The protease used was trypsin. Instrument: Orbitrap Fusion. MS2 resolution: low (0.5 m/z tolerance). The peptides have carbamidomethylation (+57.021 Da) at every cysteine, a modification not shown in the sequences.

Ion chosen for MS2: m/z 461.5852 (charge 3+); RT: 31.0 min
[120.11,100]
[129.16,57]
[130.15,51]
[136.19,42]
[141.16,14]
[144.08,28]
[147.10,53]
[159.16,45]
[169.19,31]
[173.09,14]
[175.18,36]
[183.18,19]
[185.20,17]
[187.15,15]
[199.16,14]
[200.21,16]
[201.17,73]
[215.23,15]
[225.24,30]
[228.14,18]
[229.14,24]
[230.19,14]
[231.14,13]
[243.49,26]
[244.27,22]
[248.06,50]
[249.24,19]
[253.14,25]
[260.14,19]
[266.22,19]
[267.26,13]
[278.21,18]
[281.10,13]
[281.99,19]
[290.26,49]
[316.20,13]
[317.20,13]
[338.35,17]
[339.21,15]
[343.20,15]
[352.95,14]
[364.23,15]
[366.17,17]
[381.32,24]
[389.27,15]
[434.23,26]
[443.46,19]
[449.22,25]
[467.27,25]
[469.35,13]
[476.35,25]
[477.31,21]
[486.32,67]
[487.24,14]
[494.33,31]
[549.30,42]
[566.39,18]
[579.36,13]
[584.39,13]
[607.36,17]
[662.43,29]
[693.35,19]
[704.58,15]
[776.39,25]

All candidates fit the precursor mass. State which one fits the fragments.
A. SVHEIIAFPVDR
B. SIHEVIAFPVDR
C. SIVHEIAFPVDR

Result: B, SIHEVIAFPVDR. Matched b and y ions by option: 11 for A, 14 for B and 11 for C.

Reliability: near certain, 99%
Explained peaks: Imm-F = 120.11, b2 = 201.17, y4 = 486.32, y2 = 290.26, y1 = 175.18, b4 = 467.27, b4-H2O or b8^2+ = 449.22, b2-H2O = 183.18, b5 = 566.39, y3 = 389.27, y4 13C = 487.24, y6^2+ = 352.95